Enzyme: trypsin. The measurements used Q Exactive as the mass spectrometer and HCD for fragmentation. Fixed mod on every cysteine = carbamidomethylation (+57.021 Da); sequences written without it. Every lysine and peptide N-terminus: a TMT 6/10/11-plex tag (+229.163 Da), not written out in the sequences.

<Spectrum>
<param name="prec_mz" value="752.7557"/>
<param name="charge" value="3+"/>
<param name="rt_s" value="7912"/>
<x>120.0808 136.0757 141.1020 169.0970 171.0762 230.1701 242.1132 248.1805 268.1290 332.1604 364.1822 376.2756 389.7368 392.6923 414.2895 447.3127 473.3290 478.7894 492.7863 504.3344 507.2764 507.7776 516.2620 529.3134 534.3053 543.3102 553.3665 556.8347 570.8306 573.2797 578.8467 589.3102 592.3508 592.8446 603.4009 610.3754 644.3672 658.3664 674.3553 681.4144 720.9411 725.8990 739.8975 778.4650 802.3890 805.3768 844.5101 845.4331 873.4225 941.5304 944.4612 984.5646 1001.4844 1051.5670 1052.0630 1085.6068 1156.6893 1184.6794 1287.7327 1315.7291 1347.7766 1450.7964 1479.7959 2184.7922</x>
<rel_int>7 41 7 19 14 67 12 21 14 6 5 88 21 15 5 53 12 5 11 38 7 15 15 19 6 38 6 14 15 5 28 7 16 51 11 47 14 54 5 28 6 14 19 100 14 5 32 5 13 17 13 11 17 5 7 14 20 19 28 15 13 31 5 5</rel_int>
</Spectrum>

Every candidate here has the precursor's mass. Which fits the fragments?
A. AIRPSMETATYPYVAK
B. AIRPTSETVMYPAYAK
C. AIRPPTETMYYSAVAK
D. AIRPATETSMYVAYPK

B
Matches (b and y ions) = 4 for A, 17 for B, 3 for C and 3 for D.

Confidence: 99%
Interpreted peaks: 136.0757 is Y immonium; 141.1020 is PA-CO internal; 169.0970 is PA internal; 230.1701 is whole tag; 332.1604 is YPA internal; 376.2756 is y_1; 389.7368 is y_5++; 414.2895 is b_2; 447.3127 is y_2; 492.7863 is b_7++; 534.3053 is b_8-H2O++; 543.3102 is b_8++; 553.3665 is b_3-NH3; 592.8446 is b_9++; 610.3754 is y_3; 658.3664 is b_10++; 681.4144 is y_4; 739.8975 is b_11++; 778.4650 is y_5; 941.5304 is y_6; 984.5646 is b_7; 1085.6068 is b_8; 1156.6893 is a_9; 1184.6794 is b_9; 1287.7327 is a_10; 1315.7291 is b_10